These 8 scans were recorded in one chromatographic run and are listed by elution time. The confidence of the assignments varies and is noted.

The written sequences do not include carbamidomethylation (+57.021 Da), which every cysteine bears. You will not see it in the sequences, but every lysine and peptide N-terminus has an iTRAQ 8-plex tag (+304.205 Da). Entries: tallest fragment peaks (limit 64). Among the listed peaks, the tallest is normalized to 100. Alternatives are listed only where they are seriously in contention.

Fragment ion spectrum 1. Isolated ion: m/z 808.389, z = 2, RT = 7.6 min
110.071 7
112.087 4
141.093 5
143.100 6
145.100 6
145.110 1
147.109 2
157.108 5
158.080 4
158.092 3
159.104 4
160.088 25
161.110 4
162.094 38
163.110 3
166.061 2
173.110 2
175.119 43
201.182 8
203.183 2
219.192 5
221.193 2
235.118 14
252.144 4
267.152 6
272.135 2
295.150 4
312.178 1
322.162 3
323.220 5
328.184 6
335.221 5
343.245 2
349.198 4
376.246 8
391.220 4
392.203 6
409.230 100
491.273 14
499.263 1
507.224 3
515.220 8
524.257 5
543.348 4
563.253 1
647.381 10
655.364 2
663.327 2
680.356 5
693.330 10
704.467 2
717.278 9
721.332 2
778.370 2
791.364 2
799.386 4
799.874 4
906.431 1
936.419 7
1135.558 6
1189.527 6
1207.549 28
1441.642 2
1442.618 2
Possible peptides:
* ADSDQDRDPHR, probability 99%
Modifications: only the fixed ones | Residues the ladder does not order: S3-D4, Q5-D6
Matched peaks:
ion	m/z
y3+	409.230
y1+	175.119
b8+	1207.549
int PH	235.118
b2+	491.273
b4+	693.330
b1+	376.246
int DQDR	515.220
b6+	936.419
imm(H)	110.071
y3-NH3+	392.203
b8-H2O+	1189.527
y1-H2O+	157.108
y5+	680.356
y4+	524.257
imm(R-NH3)	112.087
precursor-H2O++	799.386
y3-H2O+	391.220
precursor-NH3++	799.874
y2-NH3+	295.150
y1-NH3+	158.092
y4-NH3+	507.224
b10+	1441.642
int DR	272.135
b10++	721.332
y5-NH3+	663.327
y9++	563.253
y2+	312.178

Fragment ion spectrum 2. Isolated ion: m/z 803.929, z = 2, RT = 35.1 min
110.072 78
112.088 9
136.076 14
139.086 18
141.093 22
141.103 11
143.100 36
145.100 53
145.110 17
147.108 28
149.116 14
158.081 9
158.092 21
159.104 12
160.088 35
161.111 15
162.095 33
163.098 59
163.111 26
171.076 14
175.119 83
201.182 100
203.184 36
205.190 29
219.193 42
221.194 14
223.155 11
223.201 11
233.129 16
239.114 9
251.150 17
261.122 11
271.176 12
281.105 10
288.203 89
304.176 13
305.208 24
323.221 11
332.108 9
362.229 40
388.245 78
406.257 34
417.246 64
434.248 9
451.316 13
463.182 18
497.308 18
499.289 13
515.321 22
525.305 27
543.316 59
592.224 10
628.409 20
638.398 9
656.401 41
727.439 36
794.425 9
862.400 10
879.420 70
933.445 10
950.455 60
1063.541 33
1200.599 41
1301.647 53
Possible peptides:
* THLAPYSDELR at M+1, probability 99%
Modifications: only the fixed ones | Residues the ladder does not order: P5-D8
Matched peaks:
ion	m/z
y2+	288.203
y1+	175.119
imm(H)	110.072
y7+	879.420
y3+	417.246
y8+	950.455
b2+	543.316
y10+	1200.599
b3+	656.401
b4+	727.439
b1+	406.257
y9+	1063.541
b2-H2O+	525.305
a2+	515.321
y1-NH3+	158.092
a3+	628.409
int PYSD	463.182
int HL	251.150
int PY-CO	233.129
imm(Y)	136.076
y2-NH3+	271.176
int HL-CO	223.155
int PY	261.122
y7-NH3+	862.400
int PYSDE	592.224
precursor-H2O++	794.425
imm(R-NH3)	112.088
int SDE	332.108
b3-H2O+	638.398

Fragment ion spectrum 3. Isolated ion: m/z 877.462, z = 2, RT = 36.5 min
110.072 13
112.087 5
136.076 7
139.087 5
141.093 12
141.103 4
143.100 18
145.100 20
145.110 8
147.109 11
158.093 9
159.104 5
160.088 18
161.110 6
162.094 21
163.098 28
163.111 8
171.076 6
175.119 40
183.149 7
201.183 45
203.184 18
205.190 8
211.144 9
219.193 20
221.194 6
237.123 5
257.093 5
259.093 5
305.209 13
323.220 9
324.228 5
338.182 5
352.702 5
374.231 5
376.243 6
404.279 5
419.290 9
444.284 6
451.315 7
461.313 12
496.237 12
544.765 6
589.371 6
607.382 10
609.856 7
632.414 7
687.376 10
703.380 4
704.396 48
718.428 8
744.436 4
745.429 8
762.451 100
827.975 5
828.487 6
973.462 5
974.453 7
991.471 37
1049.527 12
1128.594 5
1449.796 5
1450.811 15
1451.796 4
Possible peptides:
* RQN(+0.98)GDDPLLTYR at M+1, probability 90%
Modifications: deamidation on N3 | Residues the ladder does not order: G4-D6, L8-T10
Matched peaks:
ion	m/z
y6+	762.451
b3+	704.396
y1+	175.119
b6+	991.471
b1+	461.313
b6++	496.237
y9+	1049.527
b3-NH3+	687.376
int PL	211.144
y1-NH3+	158.093
y6-NH3+	745.429
int PL-CO	183.149
b6-NH3+	974.453
imm(Y)	136.076
b2+	589.371
b7++	544.765
y2+	338.182
imm(R-NH3)	112.087
int PLL	324.228
b6-H2O+	973.462
y6-H2O+	744.436

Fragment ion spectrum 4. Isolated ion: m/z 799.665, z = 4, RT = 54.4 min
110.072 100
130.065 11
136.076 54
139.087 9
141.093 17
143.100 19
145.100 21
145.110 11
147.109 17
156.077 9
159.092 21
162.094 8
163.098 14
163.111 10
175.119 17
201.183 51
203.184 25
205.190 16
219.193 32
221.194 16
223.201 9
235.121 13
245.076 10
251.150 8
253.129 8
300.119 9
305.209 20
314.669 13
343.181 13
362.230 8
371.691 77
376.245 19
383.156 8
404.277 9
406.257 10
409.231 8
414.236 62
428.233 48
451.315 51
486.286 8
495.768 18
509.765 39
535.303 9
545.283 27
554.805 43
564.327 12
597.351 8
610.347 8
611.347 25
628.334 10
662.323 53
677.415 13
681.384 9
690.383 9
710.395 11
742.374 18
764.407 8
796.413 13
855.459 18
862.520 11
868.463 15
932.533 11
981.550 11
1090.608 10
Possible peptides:
* AHDGGIYAISWSPDSTHLLSASGDK at M+2, probability 90%
Modifications: only the fixed ones | Residues the ladder does not order: H2-D3, I9-L18, S20-A21, S22-D24
Matched peaks:
ion	m/z
imm(H)	110.072
b5++	371.691
imm(Y)	136.076
y1+	451.315
b6++	428.233
b7++	509.765
b8++	545.283
imm(W)	159.092
tag ion	305.209
b1+	376.245
b5+	742.374
b6+	855.459
y6+	868.463
b4++	343.181
b3++	314.669
y7+	981.550
y4+	710.395
b3+	628.334
int SPD	300.119
int HL	251.150
y5-NH3+	764.407

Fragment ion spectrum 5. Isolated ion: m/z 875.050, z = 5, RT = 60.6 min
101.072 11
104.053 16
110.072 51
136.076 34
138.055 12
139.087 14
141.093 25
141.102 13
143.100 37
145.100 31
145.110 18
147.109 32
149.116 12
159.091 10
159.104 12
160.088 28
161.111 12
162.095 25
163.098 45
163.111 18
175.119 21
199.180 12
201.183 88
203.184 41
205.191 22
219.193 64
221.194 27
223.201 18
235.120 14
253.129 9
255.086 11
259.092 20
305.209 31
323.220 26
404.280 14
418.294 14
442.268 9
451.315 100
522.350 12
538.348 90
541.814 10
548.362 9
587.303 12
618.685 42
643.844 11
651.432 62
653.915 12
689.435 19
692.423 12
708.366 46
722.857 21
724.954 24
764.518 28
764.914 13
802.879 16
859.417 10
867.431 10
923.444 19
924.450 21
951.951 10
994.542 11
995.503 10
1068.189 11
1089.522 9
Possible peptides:
* KESESCDCLQGFQLTHSLGGGTGSGMGTLLISK at M+3, probability 85%
Modifications: only the fixed ones | Residues the ladder does not order: K1-E4, S5-D7, F12-Q13, L14-G25, M26-L29
Matched peaks:
ion	m/z
y1+	451.315
y2+	538.348
y3+	651.432
imm(H)	110.072
tag ion	305.209
y4+	764.518
b7++	722.857
b10++	923.444
b8++	802.879
imm(M)	104.053
b25+++	1068.189
imm(Q)	101.072
b9++	859.417
b11++	951.951
b4++	541.814
b13++	1089.522

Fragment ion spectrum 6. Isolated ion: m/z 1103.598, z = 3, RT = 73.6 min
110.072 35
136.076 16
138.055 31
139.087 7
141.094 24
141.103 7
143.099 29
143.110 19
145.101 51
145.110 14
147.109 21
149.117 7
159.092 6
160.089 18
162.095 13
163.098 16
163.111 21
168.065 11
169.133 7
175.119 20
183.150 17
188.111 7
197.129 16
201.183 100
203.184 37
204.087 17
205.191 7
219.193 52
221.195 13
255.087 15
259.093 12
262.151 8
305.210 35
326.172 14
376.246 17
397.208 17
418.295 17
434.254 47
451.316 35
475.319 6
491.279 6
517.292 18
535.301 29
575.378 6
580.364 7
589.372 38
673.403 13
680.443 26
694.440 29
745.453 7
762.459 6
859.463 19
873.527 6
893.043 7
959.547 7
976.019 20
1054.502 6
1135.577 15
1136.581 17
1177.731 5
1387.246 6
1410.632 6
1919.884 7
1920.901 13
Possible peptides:
* ETPLKPIPVEALCDFEGEQGLISR at M+2, probability 90%
Modifications: only the fixed ones | Residues the ladder does not order: P3-L4, P6-I7, P8-L12, C13-D14, F15-E16, G17-E18, Q19-I22
Matched peaks:
ion	m/z
b1+	434.254
b5++	589.372
b7++	694.440
b2+	535.301
y1+	175.119
y8+	859.463
b2-H2O+	517.292
y10+ isotope	1136.581
int PVEA	397.208
y10+	1135.577
int PVE	326.172
y6+	673.403
y17+ isotope	1920.901
y2+	262.151
b5-H2O++	580.364
y17+	1919.884
b4+	745.453
y12+	1410.632
b5+	1177.731

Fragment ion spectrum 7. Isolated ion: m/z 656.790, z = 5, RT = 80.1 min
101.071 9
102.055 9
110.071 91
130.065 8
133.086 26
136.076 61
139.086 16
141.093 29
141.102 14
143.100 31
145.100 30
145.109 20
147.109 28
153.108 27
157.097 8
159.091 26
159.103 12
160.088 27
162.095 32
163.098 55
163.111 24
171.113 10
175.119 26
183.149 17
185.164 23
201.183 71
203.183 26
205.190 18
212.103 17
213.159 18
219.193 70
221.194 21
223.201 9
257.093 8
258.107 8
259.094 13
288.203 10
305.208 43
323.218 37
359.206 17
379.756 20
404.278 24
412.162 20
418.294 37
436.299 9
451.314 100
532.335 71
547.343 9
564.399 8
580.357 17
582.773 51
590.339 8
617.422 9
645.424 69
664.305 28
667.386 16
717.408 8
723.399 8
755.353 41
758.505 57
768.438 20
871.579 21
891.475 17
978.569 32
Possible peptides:
* LNIIIVAEGAIDTQNKPITSEK, probability 90%
Modifications: only the fixed ones | Residues the ladder does not order: V6-K16, P17-I18
Matched peaks:
ion	m/z
y1+	451.314
b2+	532.335
b3+	645.424
b4+	758.505
tag ion	305.208
b1+	418.294
y6+	978.569
b5+	871.579
y4+	768.438
y2+	580.357
y3+	667.386
imm(E)	102.055
a3+	617.422
imm(Q)	101.071
int AEG	258.107

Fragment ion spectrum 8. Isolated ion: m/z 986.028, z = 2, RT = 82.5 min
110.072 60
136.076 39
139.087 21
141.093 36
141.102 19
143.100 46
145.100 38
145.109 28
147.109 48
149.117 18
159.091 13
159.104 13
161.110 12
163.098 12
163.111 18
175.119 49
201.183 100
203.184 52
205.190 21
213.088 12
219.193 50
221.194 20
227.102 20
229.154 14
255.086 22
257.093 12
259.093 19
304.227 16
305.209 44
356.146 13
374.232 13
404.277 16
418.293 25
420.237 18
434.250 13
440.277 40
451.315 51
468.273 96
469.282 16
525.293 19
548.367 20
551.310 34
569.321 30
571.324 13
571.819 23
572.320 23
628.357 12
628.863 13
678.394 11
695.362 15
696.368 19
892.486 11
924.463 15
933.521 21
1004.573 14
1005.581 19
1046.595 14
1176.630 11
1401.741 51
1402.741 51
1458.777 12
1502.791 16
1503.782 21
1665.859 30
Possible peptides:
* YTPEEIAMATVTALR at M+1, probability 70%
Matched peaks:
ion	m/z
b1+	468.273
y13+ isotope	1402.741
y13+	1401.741
y1+	175.119
a1+	440.277
imm(Y)	136.076
b2-H2O+	551.310
b2+	569.321
y9+	933.521
y14+ isotope	1503.782
y14+	1502.791
b5+	924.463
y10+	1046.595
int PEE	356.146

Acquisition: The origin of the sample is Homo sapiens. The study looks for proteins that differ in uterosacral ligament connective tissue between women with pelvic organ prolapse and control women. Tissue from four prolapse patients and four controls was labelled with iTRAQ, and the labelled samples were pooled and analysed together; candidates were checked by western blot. Tissue ground in liquid nitrogen, extracted in SDS/DTT/Tris buffer at 95 °C with sonication, tryptic digestion, iTRAQ labelling, LC-MS/MS on a Q Exactive. Experimental condition: material: uterosacral ligament connective tissue. Protease: trypsin. The measurements were made on Q Exactive.